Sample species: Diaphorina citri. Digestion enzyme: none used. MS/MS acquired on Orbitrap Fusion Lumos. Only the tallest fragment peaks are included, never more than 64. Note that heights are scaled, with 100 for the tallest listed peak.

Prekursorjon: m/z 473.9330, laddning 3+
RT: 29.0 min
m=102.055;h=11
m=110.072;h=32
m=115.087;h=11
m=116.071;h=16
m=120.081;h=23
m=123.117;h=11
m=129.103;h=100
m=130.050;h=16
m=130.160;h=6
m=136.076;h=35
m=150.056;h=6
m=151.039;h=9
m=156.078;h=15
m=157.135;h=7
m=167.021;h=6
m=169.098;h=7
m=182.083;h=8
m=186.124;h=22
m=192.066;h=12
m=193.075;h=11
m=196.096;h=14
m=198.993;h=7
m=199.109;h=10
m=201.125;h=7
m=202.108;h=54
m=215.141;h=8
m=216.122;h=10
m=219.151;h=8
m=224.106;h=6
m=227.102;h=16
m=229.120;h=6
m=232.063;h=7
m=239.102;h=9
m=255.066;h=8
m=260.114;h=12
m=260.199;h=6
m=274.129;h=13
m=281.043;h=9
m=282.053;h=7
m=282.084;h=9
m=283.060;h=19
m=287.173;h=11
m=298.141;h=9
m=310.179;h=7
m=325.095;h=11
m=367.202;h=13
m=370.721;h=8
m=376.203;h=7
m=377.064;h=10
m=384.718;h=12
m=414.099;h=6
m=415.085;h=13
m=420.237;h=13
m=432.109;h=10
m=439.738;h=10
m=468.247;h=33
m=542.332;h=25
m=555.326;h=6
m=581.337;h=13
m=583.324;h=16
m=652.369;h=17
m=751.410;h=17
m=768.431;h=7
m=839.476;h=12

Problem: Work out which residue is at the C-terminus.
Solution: Residue: tyrosine (Y).

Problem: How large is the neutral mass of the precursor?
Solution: 1418.777 Da, which is the difference m/z − 1.00728 multiplied by 3.

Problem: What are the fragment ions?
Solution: [(102.055, "imm. E"), (129.103, "b2 2+"), (136.076, "imm. Y"), (182.083, "y1"), (287.173, "int(TGK)"), (298.141, "int(PEA)"), (310.179, "y2"), (367.202, "y3"), (376.203, "b7-NH3 2+"), (384.718, "b7 2+"), (420.237, "b8 2+"), (439.738, "y8 2+"), (468.247, "y4"), (542.332, "b5"), (581.337, "y5"), (652.369, "y6"), (751.410, "b7-NH3"), (768.431, "b7"), (839.476, "b8")]

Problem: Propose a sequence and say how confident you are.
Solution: KKGLDPEALTGKY
How sure: 0.99

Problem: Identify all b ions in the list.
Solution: b2, b5, b7 and b8.

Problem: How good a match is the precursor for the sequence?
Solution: +0.2 ppm, based on a calculated m/z of 473.9329.